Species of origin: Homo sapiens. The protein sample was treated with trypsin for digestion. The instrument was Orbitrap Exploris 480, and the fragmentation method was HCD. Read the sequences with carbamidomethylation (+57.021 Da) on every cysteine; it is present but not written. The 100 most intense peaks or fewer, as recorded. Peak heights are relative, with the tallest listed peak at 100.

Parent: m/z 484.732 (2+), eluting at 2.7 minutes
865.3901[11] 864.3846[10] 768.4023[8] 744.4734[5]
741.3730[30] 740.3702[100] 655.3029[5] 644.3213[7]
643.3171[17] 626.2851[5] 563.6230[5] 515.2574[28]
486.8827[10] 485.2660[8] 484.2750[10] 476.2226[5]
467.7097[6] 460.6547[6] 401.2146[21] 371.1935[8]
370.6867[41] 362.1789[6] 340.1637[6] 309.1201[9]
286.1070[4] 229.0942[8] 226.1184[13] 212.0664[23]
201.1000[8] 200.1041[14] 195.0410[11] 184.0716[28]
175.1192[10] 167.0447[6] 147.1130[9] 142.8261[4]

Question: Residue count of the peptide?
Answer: It contains 8 residues.

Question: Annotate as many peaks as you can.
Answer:
| m/z | ion |
|---|---|
| 175.1192 | y(1)+ +R |
| 401.2146 | y(3)+ +PE |
| 515.2574 | y(4)+ +N |
| 643.3171 | y(5)+ +Q |
| 740.3702 | y(6)+ +P |
| 370.6867 | y(6)++ |
| 229.0942 | b(2)+ +NN |
| 626.2851 | y(5)-NH3+ |
| 362.1789 | y(6)-NH3++ |
| 212.0664 | b(2)-NH3+ |
| 309.1201 | b(3)-NH3+ |
| 201.1000 | a(2)+ |
| 476.2226 | precursor-NH3++ |
| 226.1184 | int PQ |
| 340.1637 | int NPQ |
| 644.3213 | y(5)+ isotope |
| 741.3730 | y(6)+ isotope |

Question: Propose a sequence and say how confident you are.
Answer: NNPQNPER
Probability: 99%
Other contenders: nothing close